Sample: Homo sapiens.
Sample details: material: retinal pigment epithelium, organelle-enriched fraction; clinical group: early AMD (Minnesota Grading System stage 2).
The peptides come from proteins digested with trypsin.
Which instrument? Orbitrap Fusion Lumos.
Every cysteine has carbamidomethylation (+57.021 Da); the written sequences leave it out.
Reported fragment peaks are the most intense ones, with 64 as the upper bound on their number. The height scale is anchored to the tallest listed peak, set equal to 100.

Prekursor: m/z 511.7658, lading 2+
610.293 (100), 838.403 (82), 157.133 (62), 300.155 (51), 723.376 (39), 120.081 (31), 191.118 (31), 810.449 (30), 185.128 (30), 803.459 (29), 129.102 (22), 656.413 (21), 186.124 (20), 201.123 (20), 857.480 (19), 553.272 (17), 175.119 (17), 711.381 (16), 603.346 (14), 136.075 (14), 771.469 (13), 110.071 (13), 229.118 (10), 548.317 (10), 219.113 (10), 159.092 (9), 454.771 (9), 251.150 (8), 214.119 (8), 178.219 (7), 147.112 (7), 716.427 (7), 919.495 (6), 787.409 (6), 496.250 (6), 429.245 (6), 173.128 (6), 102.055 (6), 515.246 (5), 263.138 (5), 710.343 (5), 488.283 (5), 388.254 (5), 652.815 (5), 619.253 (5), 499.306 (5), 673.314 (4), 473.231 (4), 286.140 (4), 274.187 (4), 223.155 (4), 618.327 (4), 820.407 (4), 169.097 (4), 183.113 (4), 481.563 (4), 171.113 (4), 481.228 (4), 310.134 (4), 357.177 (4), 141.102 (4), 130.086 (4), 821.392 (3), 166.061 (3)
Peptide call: ALDLGGSSFR - 0.99
Elemental formula: C44H71N13O15
Calculated mass: 1021.5193 Da
Bond coverage: 6 of 9
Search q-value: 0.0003
Fragment ions:
610.29 → y6
838.40 → y8
157.13 → a2
300.16 → b3
723.38 → y7
120.08 → immonium F
185.13 → b2
201.12 → int. LD-CO
553.27 → y5
175.12 → y1
229.12 → int. LD
496.25 → y4
286.14 → int. DLG
171.11 → int. LG